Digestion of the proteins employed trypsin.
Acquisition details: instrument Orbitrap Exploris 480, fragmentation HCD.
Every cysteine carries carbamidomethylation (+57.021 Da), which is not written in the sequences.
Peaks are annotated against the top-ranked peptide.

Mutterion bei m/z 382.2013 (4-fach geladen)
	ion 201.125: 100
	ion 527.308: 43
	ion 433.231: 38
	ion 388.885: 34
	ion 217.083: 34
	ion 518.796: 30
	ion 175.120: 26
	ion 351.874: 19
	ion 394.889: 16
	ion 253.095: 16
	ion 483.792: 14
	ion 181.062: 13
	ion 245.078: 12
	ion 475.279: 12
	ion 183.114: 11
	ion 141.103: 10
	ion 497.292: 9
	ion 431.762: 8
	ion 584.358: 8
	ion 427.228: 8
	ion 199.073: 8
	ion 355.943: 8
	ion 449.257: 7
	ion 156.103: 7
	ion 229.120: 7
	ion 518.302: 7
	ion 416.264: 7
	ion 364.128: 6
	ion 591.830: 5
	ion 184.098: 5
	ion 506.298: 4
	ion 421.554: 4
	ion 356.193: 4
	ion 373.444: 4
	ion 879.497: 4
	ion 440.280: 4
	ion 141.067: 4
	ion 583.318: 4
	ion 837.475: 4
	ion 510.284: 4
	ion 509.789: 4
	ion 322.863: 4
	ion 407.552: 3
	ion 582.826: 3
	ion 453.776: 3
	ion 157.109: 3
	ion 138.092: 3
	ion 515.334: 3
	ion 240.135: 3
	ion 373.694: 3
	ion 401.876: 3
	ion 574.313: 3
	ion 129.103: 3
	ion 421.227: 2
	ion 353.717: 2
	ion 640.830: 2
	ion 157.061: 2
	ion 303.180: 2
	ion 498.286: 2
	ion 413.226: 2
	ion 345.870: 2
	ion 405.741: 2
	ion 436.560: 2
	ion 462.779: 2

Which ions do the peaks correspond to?
y1 (175.120), y7^2+ (440.280), y8^2+ (483.792), y8^3+ (322.863), y9^2+ (527.308), y9^3+ (351.874), y10^2+ (591.830), y10^3+ (394.889), y11^3+ (433.231), b2 (229.120), y1-H2O (157.109), y5-NH3^2+ (353.717), y7-NH3^2+ (431.762), y8-NH3^2+ (475.279), y9-H2O^2+ (518.302), y9-NH3^2+ (518.796), y10-H2O^2+ (582.826), y10-NH3^2+ (583.318), y11-NH3^2+ (640.830), a2 (201.125), internal-ES-H2O (199.073), internal-ES (217.083), internal-DE (245.078)

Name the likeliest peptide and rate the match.
DLDESSGVRHVRR
How sure: secure, 99%

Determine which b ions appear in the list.
b2.

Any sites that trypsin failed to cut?
The chain stayed uncut after R9 and R12, which makes 2.

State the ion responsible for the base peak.
mz=201.125; ion=a2; description=the first 2 residues (DL), charge 1+, minus CO

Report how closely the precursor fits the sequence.
Error +0.3 ppm vs. calculated m/z 382.2012.